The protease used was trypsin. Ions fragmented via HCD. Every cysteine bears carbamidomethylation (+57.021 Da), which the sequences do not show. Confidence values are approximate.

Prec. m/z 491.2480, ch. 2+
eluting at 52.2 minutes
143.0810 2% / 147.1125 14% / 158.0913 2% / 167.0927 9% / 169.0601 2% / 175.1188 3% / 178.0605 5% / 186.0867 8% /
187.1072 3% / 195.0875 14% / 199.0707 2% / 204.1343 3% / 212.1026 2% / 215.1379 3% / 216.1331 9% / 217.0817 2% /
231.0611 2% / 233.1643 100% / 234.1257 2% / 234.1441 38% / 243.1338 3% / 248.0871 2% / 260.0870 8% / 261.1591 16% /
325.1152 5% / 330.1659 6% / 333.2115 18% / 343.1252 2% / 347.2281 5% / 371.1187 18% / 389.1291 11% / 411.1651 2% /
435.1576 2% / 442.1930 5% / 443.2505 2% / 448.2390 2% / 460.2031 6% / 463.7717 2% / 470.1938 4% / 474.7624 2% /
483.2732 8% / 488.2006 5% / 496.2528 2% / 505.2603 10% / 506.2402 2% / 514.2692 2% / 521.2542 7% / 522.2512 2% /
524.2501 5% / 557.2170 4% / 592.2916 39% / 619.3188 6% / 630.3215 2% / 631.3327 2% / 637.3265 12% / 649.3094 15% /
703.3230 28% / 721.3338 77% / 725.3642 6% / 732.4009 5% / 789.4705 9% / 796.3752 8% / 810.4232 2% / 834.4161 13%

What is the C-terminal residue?
Lysine, written K.

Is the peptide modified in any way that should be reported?
No, there is none to report.

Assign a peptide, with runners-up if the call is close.
FIESGDVSK
Confidence: very high, 99%
Close rivals: nothing close

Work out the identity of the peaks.
147.1125: y1 | 187.1072: internal-VS | 199.0707: internal-ES-H2O | 215.1379: internal-IE-CO | 216.1331: y2-H2O | 217.0817: internal-ES | 233.1643: a2 | 234.1441: y2 | 243.1338: internal-IE | 260.0870: internal-SGD | 261.1591: b2 | 330.1659: internal-IES | 333.2115: y3 | 389.1291: internal-ESGD | 448.2390: y4 | 505.2603: y5 | 592.2916: y6 | 703.3230: y7-H2O | 721.3338: y7 | 834.4161: y8

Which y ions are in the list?
y1, y2, y3, y4, y5, y6, y7 and y8.

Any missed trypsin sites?
Count: 0.

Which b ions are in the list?
b2.